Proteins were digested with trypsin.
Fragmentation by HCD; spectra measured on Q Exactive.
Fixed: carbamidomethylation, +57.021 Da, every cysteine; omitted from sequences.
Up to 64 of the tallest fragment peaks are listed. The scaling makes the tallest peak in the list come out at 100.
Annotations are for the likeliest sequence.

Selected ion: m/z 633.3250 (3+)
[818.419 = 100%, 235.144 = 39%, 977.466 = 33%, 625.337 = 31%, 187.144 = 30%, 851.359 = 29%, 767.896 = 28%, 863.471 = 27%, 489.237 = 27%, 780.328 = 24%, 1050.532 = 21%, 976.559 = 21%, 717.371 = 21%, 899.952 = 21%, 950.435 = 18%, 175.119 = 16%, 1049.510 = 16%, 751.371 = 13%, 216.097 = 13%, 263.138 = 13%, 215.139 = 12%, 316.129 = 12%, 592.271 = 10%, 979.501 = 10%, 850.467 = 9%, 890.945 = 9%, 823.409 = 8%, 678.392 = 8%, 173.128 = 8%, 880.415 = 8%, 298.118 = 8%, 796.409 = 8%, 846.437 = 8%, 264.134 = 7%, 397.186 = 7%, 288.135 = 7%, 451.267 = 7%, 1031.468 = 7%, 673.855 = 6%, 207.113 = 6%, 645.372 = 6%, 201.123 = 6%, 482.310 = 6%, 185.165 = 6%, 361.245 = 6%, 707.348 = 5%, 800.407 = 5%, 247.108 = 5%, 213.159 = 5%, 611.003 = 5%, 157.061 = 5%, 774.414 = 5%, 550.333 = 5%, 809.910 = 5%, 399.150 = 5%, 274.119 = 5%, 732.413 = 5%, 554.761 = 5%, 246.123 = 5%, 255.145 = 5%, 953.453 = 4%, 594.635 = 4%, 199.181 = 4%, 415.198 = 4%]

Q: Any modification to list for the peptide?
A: No, none.

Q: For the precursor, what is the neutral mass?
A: The calculation (m/z − 1.00728) × 3 returns 1896.953 Da.

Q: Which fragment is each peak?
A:
175.119 → y1
235.144 → a2
255.145 → y2-NH3
263.138 → b2
482.310 → y4
645.372 → y5
673.855 → y11++
717.371 → y12++
767.896 → y13++
774.414 → y6
809.910 → y14-NH3++
818.419 → y14++
890.945 → y15-H2O++
899.952 → y15++

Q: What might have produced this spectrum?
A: VYTTSTSLRDEYPIPR
Confidence: 99%